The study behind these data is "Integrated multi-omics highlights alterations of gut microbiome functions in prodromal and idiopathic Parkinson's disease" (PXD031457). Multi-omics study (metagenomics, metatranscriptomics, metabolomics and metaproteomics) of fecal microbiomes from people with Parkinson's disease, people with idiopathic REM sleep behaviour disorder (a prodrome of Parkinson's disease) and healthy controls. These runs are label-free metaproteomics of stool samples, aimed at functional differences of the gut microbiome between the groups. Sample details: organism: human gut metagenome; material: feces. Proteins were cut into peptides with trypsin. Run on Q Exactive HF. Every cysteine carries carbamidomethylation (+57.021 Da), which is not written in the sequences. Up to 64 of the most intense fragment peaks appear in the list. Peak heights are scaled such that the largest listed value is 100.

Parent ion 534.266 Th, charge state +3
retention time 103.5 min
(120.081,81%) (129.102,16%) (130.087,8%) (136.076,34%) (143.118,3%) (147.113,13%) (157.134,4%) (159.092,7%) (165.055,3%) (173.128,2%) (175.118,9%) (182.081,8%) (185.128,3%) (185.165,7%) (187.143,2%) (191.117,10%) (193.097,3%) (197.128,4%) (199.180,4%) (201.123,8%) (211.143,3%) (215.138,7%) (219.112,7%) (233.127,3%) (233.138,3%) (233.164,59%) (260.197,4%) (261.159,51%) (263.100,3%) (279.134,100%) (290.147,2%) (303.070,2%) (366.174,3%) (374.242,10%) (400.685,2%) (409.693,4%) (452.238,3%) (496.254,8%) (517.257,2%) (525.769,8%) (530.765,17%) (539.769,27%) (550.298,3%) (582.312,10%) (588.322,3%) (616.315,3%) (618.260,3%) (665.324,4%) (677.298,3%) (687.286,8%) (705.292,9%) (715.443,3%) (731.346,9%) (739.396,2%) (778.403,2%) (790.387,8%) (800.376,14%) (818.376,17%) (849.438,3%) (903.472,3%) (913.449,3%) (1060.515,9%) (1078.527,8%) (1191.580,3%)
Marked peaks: 182.081 is y1+ | 279.134 is y2+ | 261.159 is b2+ | 374.242 is b3+ | 496.254 is b8++ | 1078.527 is b9+ | 539.769 is b9++ | 1060.515 is b9-H2O+ | 530.765 is b9-H2O++ | 233.164 is a2+ | 173.128 is internal-SI-CO | 201.123 is internal-SI | 366.174 is internal-LDH | 120.081 is imm. F | 136.076 is imm. Y
Candidates:
- LFLLDHHDSIMPY (near certain, 98%)
Modified residues: none
Share of listed intensity explained: 62%
Cleavages seen: 6 of 12
Neutral mass: 1599.776 Da
Termini: one end was not made by the enzyme
Stretches of unproven order: L1-F2, L4-D8, I10-M11